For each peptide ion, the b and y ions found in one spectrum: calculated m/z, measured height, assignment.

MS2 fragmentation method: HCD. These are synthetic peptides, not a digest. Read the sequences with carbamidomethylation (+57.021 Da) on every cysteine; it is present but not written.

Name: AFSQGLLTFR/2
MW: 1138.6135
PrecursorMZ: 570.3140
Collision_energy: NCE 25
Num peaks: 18
175.119 63 y_1
219.113 474 b_2
306.145 111 b_3
322.187 96 y_2
417.745 69 y_7²⁺
423.235 202 y_3
434.203 75 b_4
461.261 197 y_8²⁺
491.225 21 b_5
534.795 140 y_9²⁺
536.319 360 y_4
604.309 42 b_6
649.403 146 y_5
706.425 999 y_6
717.393 24 b_7
818.441 16 b_8
834.483 233 y_7
921.515 675 y_8

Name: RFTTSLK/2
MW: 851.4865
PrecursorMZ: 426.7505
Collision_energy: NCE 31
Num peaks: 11
147.113 722 y_1
260.197 137 y_2
297.156 6 b_5²⁺
304.177 19 b_2
347.229 39 y_3
405.224 47 b_3
448.277 19 y_4
506.272 122 b_4
593.304 999 b_5
696.393 38 y_6
706.388 564 b_6

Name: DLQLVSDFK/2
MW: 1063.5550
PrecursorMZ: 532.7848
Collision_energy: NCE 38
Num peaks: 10
147.113 392 y_1
229.118 399 b_2
294.181 999 y_2
357.177 296 b_3
409.208 194 y_3
470.261 63 b_4
496.240 680 y_4
595.309 454 y_5
708.393 465 y_6
836.451 160 y_7

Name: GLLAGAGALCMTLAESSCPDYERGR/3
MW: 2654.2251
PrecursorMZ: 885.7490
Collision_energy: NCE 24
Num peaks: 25
171.113 163 b_2
175.119 13 y_1
284.197 569 b_3
340.677 14 y_5²⁺
355.234 162 b_4
388.242 14 y_3
412.255 81 b_5
483.293 133 b_6
540.314 38 b_7
611.351 44 b_8
613.765 17 y_10²⁺
678.286 15 y_11²⁺
680.347 55 y_5
713.804 36 y_12²⁺
724.435 28 b_9
770.346 29 y_13²⁺
820.870 74 y_14²⁺
966.406 312 y_16²⁺
1022.948 328 y_17²⁺
1058.466 167 y_18²⁺
1086.977 750 y_19²⁺
1122.496 256 y_20²⁺
1151.006 999 y_21²⁺
1186.525 564 y_22²⁺
1243.067 88 y_23²⁺

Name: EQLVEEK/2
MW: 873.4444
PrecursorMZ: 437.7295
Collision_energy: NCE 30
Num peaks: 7
147.113 999 y_1
258.108 145 b_2
276.155 561 y_2
371.193 42 b_3
405.198 572 y_3
504.266 723 y_4
617.350 838 y_5